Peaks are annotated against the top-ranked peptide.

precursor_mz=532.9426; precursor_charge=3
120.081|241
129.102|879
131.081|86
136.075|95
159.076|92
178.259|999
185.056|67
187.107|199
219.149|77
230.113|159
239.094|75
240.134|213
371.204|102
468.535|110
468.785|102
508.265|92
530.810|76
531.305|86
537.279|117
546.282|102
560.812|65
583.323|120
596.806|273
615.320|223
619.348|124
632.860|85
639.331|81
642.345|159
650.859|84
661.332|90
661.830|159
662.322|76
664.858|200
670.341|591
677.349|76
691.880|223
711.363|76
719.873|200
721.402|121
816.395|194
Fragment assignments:
230.113	y2
816.395	y7
546.282	y9++
596.806	y10++
670.341	y11++
719.873	y12++
159.076	b2
537.279	y9-H2O++
661.332	y11-H2O++
661.830	y11-NH3++
711.363	y12-NH3++
240.134	b3-H2O
131.081	a2
120.081	imm(F)
Shortlist:
  GTVFTFKTNRQSPN 90%
Mods: none
Formula: C70H109N21O22
Calculated mass: 1595.8056 Da
Mass error: +0.2 ppm
Intensity explained: 36%
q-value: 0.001
Precursor neutral mass: 1595.806 Da
Order not shown by the fragments: G1-T2, F6-K7, T8-S12, P13-N14

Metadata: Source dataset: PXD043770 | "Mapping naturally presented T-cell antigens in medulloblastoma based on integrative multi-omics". Sampled organism(s): Homo sapiens. The sample: material: brain tumor tissue; clinical group: medulloblastoma; extract: HLA class II immunoprecipitation (Tü39 and L243). Protease digestion: not performed. How were the spectra acquired? On Orbitrap Fusion Lumos, using HCD.